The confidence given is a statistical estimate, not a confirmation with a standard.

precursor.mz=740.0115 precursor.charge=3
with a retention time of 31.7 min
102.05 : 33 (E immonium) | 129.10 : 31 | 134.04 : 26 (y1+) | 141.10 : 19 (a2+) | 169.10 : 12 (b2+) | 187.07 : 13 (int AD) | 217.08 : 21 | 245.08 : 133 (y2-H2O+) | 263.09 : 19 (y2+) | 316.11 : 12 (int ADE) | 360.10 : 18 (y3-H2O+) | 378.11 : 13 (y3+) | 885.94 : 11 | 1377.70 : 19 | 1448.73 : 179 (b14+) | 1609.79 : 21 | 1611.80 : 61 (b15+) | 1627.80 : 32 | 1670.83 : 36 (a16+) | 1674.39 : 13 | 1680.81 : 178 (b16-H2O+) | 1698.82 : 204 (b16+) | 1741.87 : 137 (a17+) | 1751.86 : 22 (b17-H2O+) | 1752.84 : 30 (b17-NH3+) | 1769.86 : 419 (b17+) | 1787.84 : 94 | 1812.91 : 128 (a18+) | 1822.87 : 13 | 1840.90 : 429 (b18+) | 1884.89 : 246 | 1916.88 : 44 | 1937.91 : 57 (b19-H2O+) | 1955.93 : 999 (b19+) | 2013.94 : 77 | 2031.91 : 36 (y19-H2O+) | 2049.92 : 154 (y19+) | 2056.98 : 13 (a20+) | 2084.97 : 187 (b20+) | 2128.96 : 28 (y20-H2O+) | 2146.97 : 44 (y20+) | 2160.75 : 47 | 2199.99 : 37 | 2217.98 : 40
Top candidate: APGGGGKRYRAVYDYSAADED
ID confidence: 90%
Other contenders: nothing close
Mods: none; Explained intensity: 83%; Cleavages seen: 9 of 20; Species: Bos taurus; Order not shown by the fragments: G3-D14

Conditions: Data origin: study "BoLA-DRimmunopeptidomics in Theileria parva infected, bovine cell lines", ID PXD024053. The sample material stems from Bos taurus. Cell lysis, BoLA-I depletion then BoLA-DR immunoaffinity capture (ILA-21), acid elution, RP-HPLC fractionation with odd/even pooling; nanoLC-MS/MS on PepMap C18, HCD top20 on Orbitrap Fusion Lumos or Q Exactive HF-X. The peptides were measured without protease digestion.